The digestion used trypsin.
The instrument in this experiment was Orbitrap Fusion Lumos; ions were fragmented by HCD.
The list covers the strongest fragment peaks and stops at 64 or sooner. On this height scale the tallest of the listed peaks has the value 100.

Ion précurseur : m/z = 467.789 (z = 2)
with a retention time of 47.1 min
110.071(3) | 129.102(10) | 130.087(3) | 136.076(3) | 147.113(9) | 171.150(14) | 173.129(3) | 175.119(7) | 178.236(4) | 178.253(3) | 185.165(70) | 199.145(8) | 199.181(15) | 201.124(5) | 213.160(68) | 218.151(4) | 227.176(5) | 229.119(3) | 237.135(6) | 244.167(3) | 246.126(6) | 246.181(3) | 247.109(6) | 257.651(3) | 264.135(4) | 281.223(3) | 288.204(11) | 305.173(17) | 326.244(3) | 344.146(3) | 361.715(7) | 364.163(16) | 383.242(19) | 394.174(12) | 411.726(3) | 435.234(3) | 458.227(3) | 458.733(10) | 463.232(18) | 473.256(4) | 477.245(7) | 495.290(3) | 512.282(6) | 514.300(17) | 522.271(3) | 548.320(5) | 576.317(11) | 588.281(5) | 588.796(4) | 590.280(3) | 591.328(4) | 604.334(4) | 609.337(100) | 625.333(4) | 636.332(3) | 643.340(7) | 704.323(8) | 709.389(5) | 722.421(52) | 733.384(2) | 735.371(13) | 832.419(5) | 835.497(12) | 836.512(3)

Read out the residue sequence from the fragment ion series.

Since the precursor at m/z 467.789 has charge 2+, its neutral mass is 933.563 Da.

Series: y; read from: C-terminus; start: water plus a proton (19.018):
y1 147.113: +128.095 = K
y2 246.181: +99.068 = V
y3 383.242: +137.061 = H
y4 512.282: +129.040 = E
y5 609.337: +97.055 = P
y6 722.421: +113.084 = L/I
y7 835.497: +113.076 = L/I
Gap between the last y ion and the whole peptide (MH+): 99.07 = V

From a start of one proton (1.007), the b ions read from the N-terminal end:
b2 213.160: +212.153 = perhaps L/I + V (order unknown)
b3 326.244: +113.084 = L/I

Match = VLLPEHVK, mass (calc.) = 933.565 Da. The steps do not tell L from I, so the letters chosen there are not shown by the ladders.

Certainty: high, 99%
Assignments: 110.071 [imm(H)], 129.102 [y_1-H2O], 130.087 [y_1-NH3], 147.113 [y_1], 185.165 [a_2], 199.181 [int LL-CO], 213.160 [b_2], 227.176 [int LL], 237.135 [int HV], 246.181 [y_2], 305.173 [y_5^2], 326.244 [b_3], 361.715 [y_6^2], 364.163 [int PEH], 383.242 [y_3], 463.232 [int PEHV], 477.245 [int LPEH], 512.282 [y_4], 591.328 [y_5-H2O], 609.337 [y_5], 722.421 [y_6], 835.497 [y_7]